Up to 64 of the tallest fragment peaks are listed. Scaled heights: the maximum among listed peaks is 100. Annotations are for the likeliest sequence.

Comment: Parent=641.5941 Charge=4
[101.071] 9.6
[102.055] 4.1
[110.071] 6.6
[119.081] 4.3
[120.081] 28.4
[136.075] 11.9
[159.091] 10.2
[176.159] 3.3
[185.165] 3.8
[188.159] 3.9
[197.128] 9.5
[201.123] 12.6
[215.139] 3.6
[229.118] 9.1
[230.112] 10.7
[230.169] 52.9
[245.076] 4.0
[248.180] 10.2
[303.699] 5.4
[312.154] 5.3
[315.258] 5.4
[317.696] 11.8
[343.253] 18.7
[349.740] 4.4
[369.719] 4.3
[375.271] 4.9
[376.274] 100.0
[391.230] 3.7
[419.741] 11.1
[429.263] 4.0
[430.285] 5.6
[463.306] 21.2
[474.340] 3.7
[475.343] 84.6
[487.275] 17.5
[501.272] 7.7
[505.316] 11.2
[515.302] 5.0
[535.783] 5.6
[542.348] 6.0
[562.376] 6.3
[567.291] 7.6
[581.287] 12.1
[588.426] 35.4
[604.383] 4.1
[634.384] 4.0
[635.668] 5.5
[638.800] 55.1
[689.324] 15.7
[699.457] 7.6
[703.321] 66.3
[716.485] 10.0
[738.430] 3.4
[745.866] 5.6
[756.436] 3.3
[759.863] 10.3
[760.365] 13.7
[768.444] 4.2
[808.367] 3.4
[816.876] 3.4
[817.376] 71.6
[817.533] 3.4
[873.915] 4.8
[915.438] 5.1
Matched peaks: 376.27 -> y1+; 475.34 -> y2+; 588.43 -> y3+; 716.49 -> y4+; 817.53 -> y5+; 343.25 -> b1+; 634.38 -> b3+; 317.70 -> b3++; 391.23 -> b4++; 419.74 -> b5++; 501.27 -> b6++; 581.29 -> b7++; 638.80 -> b8++; 703.32 -> b9++; 759.86 -> b10++; 817.38 -> b11++; 873.92 -> b12++; 699.46 -> y4-NH3+; 808.37 -> b11-H2O++; 915.44 -> b13-H2O++; 315.26 -> a1+; 197.13 -> LT-H2O internal; 201.12 -> ID-CO internal; 215.14 -> LT internal; 229.12 -> ID internal; 230.11 -> TQ internal; 245.08 -> DE internal; 101.07 -> imm. Q; 102.06 -> imm. E; 110.07 -> imm. H; 120.08 -> imm. F; 136.08 -> imm. Y; 230.17 -> cleaved tag; 760.37 -> b10++ M+1
Leading candidate: [TMT6plex]-IPH[Carbamidomethyl]FGYC[Carbamidomethyl]DEIDLTQLVK[TMT6plex] (confidence 75%) / something unlisted (confidence 25%)
Measured neutral mass: 2562.347 Da

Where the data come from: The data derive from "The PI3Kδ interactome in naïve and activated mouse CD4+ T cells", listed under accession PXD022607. This sample is of Mus musculus origin. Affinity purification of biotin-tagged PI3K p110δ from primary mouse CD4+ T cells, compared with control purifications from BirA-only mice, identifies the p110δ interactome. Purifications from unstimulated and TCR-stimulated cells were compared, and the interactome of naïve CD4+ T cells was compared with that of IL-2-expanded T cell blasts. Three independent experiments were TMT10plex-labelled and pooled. Recorded for this sample: material: CD4+ T cell blasts; extract: streptavidin affinity purification; mixed: p110δ-AviTag vs control pull-down, unstimulated vs TCR-stimulated. The protease here was trypsin. Fragmentation: HCD; instrument: Q Exactive Plus.